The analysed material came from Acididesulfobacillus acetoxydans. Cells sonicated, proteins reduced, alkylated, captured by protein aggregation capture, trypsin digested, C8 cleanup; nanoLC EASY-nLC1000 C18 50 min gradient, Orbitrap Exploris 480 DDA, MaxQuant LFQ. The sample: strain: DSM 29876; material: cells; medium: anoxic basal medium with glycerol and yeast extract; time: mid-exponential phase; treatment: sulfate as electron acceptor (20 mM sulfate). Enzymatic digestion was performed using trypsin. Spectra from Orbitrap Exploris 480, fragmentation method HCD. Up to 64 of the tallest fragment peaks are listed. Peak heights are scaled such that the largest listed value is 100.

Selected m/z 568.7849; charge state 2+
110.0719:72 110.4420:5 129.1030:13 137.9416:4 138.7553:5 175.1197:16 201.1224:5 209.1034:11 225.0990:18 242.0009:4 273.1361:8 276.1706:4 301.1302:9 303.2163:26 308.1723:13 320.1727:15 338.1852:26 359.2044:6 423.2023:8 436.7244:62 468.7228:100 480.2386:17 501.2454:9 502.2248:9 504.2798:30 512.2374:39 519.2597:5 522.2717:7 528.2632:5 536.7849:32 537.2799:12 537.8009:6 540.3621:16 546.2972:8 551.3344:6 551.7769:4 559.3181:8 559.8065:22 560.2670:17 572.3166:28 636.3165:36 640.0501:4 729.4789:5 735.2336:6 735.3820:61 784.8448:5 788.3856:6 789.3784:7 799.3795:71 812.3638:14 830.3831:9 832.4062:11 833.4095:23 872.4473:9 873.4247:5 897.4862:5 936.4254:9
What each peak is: 175.1197 -> y1 +R; 276.1706 -> y2 +T; 423.2023 -> y3 +M[Oxidation]; 522.2717 -> y4 +V; 636.3165 -> y5 +N; 799.3795 -> y6 +Y; 936.4254 -> y7 +H; 468.7228 -> y7(2+); 512.2374 -> y8(2+) +S; 201.1224 -> b2 +LS; 338.1852 -> b3 +H; 501.2454 -> b4 +Y; 359.2044 -> y3-64; 572.3166 -> y5-64; 735.3820 -> y6-64; 436.7244 -> y7-64(2+); 480.2386 -> y8-64(2+); 320.1727 -> b3-18; 536.7849 -> parent-64(2+); 560.2670 -> parent-17(2+); 225.0990 -> internal SH; 273.1361 -> internal HY-28; 301.1302 -> internal HY; 110.0719 -> imm H
Peptide: LSHYNVM[Oxidation]TR
P(correct): 99%
PTMs: oxidation on M7 | Monoisotopic mass: 1135.5444 Da | Explained intensity: 68% | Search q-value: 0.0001 | Species: Acididesulfobacillus acetoxydans